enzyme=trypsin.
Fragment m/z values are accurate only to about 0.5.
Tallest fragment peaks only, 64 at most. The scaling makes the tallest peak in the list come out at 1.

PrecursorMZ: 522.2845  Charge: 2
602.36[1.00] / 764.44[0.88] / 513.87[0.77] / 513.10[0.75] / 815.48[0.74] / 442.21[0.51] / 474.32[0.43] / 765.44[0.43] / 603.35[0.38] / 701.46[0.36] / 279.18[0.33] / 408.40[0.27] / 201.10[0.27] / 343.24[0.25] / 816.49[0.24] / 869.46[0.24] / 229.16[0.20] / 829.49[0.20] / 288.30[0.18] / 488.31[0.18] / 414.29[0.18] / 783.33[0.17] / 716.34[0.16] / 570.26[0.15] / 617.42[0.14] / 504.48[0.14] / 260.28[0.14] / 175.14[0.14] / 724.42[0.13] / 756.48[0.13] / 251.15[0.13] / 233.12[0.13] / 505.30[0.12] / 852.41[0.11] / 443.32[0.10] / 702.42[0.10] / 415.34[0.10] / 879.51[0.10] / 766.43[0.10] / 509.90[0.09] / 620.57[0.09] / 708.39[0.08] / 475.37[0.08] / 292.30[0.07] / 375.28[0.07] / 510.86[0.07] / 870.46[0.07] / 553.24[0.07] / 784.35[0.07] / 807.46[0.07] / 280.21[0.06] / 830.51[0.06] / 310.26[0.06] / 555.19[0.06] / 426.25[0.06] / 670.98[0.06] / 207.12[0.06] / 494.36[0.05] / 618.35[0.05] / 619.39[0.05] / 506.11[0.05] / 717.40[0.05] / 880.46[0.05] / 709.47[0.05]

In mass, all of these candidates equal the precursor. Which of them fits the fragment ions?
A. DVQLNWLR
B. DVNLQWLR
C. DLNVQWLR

C (DLNVQWLR). How many b and y ions match? 10 for A, 10 for B and 13 for C.

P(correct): 99%
Marked peaks:
* 175.14 = y1+
* 201.10 = a2+
* 229.16 = b2+
* 288.30 = y2+
* 343.24 = b3+
* 408.40 = y6++
* 414.29 = a4+
* 442.21 = b4+
* 443.32 = b4+ M+1
* 474.32 = y3+
* 475.37 = y3+ M+1
* 513.10 = p-H2O++
* 553.24 = b5-NH3+
* 570.26 = b5+
* 602.36 = y4+
* 603.35 = y4+ M+1
* 701.46 = y5+
* 702.42 = y5+ M+1
* 756.48 = b6+
* 815.48 = y6+
* 816.49 = y6+ M+1
* 852.41 = b7-NH3+
* 869.46 = b7+
* 870.46 = b7+ M+1